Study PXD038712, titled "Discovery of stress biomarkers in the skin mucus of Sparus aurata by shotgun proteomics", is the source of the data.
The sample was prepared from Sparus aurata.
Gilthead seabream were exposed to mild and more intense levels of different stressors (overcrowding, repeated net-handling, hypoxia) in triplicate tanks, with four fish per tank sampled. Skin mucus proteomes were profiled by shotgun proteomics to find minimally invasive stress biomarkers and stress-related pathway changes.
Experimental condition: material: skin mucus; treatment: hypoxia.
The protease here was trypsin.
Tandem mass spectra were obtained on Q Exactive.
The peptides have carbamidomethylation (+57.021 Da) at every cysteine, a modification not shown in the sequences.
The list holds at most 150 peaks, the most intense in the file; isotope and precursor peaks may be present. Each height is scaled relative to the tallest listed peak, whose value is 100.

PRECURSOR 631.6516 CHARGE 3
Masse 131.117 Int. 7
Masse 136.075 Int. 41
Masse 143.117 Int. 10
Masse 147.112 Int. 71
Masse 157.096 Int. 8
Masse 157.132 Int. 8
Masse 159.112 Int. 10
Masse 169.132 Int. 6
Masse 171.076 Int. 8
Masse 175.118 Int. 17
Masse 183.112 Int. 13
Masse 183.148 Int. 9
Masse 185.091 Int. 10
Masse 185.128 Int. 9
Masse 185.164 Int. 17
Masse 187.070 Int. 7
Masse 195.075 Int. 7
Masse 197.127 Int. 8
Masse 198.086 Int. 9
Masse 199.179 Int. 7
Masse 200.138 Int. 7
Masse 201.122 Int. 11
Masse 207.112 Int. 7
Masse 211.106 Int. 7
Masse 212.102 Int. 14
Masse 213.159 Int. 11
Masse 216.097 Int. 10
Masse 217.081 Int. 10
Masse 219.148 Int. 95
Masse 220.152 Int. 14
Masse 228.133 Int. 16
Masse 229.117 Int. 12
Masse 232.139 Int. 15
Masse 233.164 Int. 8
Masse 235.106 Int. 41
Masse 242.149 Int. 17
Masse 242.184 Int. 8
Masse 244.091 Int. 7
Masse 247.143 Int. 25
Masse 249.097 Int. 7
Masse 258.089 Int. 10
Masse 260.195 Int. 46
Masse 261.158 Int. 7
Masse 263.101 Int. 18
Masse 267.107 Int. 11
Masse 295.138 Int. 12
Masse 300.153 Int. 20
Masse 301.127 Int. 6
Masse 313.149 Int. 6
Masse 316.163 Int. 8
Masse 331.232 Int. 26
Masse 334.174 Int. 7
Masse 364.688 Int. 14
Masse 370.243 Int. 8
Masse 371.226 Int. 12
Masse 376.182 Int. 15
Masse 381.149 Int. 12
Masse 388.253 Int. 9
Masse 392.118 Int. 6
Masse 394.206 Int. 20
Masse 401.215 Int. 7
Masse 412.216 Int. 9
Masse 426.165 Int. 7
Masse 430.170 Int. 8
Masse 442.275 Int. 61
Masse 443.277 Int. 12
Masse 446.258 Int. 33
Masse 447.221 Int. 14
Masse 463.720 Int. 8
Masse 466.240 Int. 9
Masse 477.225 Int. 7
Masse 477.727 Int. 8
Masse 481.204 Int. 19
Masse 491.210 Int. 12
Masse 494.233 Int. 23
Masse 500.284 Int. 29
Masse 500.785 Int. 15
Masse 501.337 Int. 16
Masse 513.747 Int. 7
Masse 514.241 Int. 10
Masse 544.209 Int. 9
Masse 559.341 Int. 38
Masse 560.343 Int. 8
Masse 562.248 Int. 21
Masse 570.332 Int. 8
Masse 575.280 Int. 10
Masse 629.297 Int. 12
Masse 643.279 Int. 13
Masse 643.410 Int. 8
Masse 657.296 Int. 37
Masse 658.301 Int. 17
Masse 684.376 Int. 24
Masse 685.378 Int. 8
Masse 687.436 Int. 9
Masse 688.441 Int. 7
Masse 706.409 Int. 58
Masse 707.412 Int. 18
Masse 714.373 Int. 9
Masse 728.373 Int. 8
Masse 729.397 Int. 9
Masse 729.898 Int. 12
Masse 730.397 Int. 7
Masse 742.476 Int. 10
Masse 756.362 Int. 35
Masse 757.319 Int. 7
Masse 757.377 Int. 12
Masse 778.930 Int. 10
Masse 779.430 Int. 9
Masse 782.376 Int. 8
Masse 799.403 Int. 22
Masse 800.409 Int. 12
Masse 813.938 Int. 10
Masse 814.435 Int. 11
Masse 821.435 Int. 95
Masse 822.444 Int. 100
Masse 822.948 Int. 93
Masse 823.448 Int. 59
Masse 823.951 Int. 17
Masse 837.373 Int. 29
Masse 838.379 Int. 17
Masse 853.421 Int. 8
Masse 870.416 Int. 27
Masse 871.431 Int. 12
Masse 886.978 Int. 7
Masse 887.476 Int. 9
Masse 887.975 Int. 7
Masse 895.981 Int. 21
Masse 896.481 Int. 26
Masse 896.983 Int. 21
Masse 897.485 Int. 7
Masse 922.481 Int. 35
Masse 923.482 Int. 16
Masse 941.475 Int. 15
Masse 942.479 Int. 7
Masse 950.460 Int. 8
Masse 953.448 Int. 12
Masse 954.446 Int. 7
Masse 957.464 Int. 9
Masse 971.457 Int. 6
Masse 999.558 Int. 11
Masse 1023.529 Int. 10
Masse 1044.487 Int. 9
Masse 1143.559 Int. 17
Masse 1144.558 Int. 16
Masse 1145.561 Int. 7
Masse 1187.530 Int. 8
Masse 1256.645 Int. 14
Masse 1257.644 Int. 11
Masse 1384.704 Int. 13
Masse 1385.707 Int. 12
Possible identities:
1) LNEHYVNTTDFLDAIK, probability 0.99
Mods: none; Molecular formula: C85H129N21O28; Bond coverage: 13 of 15; Protein: Isocitrate dehydrogenase [NADP] (IDH2, A0A671XGY4); Organism: Sparus aurata; Neutral mass: 1891.933 Da
Assignments: 136.075 immonium Y | 147.112 y1 | 200.138 a2 | 211.106 b2-NH3 | 228.133 b2 | 242.184 y2-H2O | 260.195 y2 | 300.153 LDA internal | 331.232 y3 | 376.182 DFL internal | 381.149 NEH internal | 430.170 EHY internal | 446.258 y4 | 447.221 FLDA internal | 466.240 a4 | 477.225 b8-H2O++ | 477.727 b8-H2O++ isotope | 491.210 DFLD internal | 494.233 b4 | 514.241 HYVN internal | 544.209 NEHY internal | 559.341 y5 | 560.343 y5 isotope | 629.297 a5 | 657.296 b5 | 658.301 b5 isotope | 706.409 y6 | 707.412 y6 isotope | 728.373 a6 | 756.362 b6 | 821.435 y7 | 822.444 y7 isotope | 823.448 y7 2nd isotope | 922.481 y8 | 923.482 y8 isotope | 953.448 b8-H2O | 954.446 b8-H2O isotope | 971.457 b8 | 1023.529 y9 | 1187.530 b10
Likely co-fragmented peptide: VFSVLREENESVLQLK [z=3] - 247.143 b2 | 334.174 b3 | 388.253 y3 | 501.337 y4 | 687.436 y6